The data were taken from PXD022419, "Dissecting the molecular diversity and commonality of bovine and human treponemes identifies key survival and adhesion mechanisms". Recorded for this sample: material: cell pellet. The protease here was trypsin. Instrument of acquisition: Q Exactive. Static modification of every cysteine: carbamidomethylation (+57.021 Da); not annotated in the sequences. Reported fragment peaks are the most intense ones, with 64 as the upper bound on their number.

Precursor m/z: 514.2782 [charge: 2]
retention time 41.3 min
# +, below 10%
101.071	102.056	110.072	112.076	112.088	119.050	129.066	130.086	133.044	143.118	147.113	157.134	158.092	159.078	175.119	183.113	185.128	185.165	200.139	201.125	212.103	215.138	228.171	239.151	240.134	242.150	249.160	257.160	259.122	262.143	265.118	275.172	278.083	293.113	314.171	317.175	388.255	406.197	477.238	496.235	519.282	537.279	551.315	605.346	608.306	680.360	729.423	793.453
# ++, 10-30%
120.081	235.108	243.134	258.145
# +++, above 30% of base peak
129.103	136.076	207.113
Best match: YAIEYIQK (99%)
Modified residues: none | Calculated monoisotopic mass: 1026.5386 Da | Precursor mass error: +3.2 ppm | Backbone bonds with an ion: 6 of 7 | Residues whose order the peaks leave open: Y1-A2
Peak annotations: imm(Y) = 136.076 | a2 = 207.113 | y1-H2O = 129.103 | y2-NH3 = 258.145 | int IE = 243.134 | b2 = 235.108 | int IEY = 406.197 | y1-NH3 = 130.086 | y2 = 275.172 | y2-H2O = 257.160 | y5 = 680.360 | y1 = 147.113 | y3 = 388.255 | int AIE = 314.171 | int IE-CO = 215.138 | y6 = 793.453 | imm(Q) = 101.071 | int EY = 293.113 | int AI-CO = 157.134 | b4 = 477.238 | int EY-CO = 265.118 | imm(E) = 102.056 | y4 = 551.315 | int AI = 185.128 | int IEYI = 519.282 | int IQ = 242.150